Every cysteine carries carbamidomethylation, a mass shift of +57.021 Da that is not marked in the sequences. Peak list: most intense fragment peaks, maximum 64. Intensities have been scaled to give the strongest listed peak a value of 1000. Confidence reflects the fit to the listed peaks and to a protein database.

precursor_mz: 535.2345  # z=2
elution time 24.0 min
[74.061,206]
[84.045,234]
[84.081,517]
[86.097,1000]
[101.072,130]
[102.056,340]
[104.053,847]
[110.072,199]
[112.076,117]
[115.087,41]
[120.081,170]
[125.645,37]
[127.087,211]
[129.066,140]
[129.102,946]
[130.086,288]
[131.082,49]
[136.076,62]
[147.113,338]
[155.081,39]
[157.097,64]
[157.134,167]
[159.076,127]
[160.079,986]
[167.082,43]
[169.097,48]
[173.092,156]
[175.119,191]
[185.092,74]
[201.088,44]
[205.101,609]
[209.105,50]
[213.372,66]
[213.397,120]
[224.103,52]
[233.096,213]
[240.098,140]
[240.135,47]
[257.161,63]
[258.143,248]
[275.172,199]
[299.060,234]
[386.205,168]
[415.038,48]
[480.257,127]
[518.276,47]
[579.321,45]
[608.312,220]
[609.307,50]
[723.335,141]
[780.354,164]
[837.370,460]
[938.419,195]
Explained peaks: {"y1 +K": 147.113, "y2 +Q": 275.172, "y5 +GFE": 608.312, "y6 +N[+0.9840]": 723.335, "y7 +G": 780.354, "y8 +G": 837.370, "y9 +T": 938.419, "b2 +MT": 233.096, "y1-H2O": 129.102, "y1-NH3": 130.086, "y2-H2O": 257.161, "y2-NH3": 258.143, "y3-H2O": 386.205, "a2": 205.101, "imm. T": 74.061, "imm. E-H2O": 84.045, "imm. K-NH3": 84.081, "imm. Q": 101.072, "imm. E": 102.056, "imm. M": 104.053, "imm. F": 120.081}
Putative peptide: MTGGN[+0.9840]GFEQK
Estimated confidence: high
Could also be: n/a
Modifications: deamidation on N5; Chemical formula: C44H68N12O17S; Theoretical neutral mass: 1068.4546 Da; Precursor mass error: -0.2 ppm; From protein: Dyp-type peroxidase C-terminal domain-containing protein (DPMN_065845, A0A9D4BSD4); Taxon: Dreissena polymorpha; Measured neutral mass: 1068.454 Da; Order not shown by the fragments: G6-E8

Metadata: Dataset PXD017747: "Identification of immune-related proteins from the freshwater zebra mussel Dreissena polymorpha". The sample comes from Dreissena polymorpha. The digesting enzyme was trypsin. Acquisition was done on Q Exactive HF.